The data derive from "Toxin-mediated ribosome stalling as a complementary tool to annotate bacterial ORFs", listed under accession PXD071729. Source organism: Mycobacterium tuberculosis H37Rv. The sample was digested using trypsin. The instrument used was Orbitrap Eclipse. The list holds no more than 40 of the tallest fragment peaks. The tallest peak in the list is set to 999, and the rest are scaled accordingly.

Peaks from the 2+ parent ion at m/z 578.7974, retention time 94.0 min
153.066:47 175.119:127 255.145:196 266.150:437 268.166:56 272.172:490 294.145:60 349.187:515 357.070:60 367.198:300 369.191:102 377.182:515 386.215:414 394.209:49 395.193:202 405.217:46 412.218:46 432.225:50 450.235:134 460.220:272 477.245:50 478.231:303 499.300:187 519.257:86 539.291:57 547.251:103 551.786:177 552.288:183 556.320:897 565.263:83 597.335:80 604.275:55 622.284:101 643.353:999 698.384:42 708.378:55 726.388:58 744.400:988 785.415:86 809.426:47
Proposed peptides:
  (+42.01)-TDLSTPDLPR - 90%
PTMs: acetylation on the N-terminus | Precursor mass error: +2.7 ppm | Share of listed intensity explained: 12% | Source protein: Tryptophan synthase beta chain (trpB, P9WFX9) | Residues: 2-11 | Taxon: Mycobacterium tuberculosis | Measured neutral mass: 1155.580 Da
Peak assignments: 175.119 = y1, 255.145 = y2-NH3, 272.172 = y2, 597.335 = y5, 698.384 = y6, 785.415 = y7